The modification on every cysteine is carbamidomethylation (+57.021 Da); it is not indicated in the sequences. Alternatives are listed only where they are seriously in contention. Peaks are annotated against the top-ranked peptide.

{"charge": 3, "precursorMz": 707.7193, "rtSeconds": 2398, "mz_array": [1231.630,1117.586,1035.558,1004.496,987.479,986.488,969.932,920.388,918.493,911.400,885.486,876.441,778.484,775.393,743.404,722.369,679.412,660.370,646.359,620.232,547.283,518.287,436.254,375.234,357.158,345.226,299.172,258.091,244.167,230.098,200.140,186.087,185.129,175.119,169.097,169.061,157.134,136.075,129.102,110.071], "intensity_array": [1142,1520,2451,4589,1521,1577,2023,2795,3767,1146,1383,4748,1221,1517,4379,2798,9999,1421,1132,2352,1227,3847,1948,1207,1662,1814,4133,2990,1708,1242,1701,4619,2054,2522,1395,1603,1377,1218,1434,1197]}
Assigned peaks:
| m/z | ion |
|---|---|
| 244.167 | y2+ +PK |
| 679.412 | y6+ |
| 778.484 | y7+ +V |
| 1035.558 | y9+ +PC |
| 518.287 | y9++ |
| 722.369 | b6+ |
| 918.493 | b8+ +PV |
| 129.102 | y1-H2O+ |
| 357.158 | internal-PCV |
| 436.254 | internal-PPLQ |
| 136.075 | imm Y |
Best hit: KTYITDPVPAPCVPPLQPK - fairly confident
Mods: only the fixed ones
Theoretical neutral mass: 2120.1340 Da
Matched intensity: 34%
Backbone bonds with an ion: 6 of 18
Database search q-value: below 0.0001
Stretches of unproven order: K1-D6, P7-V8, P9-A10, P11-C12, P14-Q17, P18-K19

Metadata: The sample derives from Bos taurus. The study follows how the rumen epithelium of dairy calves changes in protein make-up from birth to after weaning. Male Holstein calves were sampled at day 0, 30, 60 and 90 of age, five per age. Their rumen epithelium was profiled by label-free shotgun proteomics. Proteolytic enzyme: trypsin. Setup: Q Exactive HF, HCD.